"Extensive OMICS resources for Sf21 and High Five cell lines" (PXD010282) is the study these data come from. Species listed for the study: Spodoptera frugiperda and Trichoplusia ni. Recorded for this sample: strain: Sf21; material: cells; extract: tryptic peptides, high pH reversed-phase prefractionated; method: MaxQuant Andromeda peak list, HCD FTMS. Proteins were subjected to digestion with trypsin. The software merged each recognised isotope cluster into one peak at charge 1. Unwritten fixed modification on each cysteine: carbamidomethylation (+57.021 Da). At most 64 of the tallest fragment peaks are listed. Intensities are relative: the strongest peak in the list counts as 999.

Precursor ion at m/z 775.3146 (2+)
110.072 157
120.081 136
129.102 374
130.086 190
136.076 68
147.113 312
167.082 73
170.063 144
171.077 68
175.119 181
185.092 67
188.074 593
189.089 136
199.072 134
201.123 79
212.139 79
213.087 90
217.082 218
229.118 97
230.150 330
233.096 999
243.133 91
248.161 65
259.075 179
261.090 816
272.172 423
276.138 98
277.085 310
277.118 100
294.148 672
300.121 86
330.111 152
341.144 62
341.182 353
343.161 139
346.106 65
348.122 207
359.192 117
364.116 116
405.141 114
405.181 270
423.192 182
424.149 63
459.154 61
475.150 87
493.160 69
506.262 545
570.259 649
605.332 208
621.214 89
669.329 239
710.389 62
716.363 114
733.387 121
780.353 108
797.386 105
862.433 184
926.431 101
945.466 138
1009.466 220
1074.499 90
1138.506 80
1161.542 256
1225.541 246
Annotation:
147.11	y1 +K
294.15	y2 +M(ox)
423.19	y3 +E
570.26	y4 +F
669.33	y5 +V
797.39	y6 +Q
926.43	y7 +E
277.09	b2 +M(ox)E
364.12	b3 +S
493.16	b4 +E
129.10	y1-H2O
130.09	y1-NH3
230.15	y2-CH4SO
276.14	y2-H2O
359.19	y3-CH4SO
405.18	y3-H2O
506.26	y4-CH4SO
605.33	y5-CH4SO
733.39	y6-CH4SO
780.35	y6-NH3
862.43	y7-CH4SO
213.09	b2-CH4SO
259.08	b2-H2O
300.12	b3-CH4SO
346.11	b3-H2O
475.15	b4-H2O
330.11	internal-SEM-H2O
348.12	internal-SEM
120.08	Imm-F
Matches:
- M(ox)ESEMEQVFEM(ox)K	80%
- MESEM(ox)EQVFEM(ox)K	15%